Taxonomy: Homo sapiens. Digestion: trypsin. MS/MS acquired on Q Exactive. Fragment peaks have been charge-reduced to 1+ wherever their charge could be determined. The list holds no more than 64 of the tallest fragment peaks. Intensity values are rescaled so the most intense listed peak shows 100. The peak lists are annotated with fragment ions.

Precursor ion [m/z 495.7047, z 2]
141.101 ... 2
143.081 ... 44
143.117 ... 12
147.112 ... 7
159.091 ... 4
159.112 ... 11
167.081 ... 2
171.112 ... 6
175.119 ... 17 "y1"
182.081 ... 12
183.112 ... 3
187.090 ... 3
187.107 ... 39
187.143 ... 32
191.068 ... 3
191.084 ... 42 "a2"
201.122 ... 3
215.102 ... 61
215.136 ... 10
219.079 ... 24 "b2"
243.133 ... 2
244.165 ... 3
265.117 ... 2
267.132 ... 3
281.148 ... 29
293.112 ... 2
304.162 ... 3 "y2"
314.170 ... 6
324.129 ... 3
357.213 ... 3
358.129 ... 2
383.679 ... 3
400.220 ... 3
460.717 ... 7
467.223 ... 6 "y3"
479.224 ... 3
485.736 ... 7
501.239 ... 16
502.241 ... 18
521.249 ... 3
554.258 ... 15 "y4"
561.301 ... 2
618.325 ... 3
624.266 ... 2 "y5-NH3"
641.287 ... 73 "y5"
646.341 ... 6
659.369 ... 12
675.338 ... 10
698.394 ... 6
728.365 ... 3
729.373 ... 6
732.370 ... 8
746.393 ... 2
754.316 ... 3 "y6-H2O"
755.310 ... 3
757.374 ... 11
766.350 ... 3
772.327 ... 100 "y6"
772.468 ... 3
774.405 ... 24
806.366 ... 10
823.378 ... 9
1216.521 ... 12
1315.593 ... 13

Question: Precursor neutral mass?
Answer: That works out to 989.395 Da: (m/z − 1.00728) × 2.

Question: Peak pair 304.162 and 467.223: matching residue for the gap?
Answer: Observed difference: 163.061. Matching residue: tyrosine (Y). Residue mass: 163.063.

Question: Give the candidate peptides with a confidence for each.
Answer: SMMSSYER [99%]

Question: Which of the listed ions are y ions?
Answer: y1, y2, y3, y4, y5 and y6.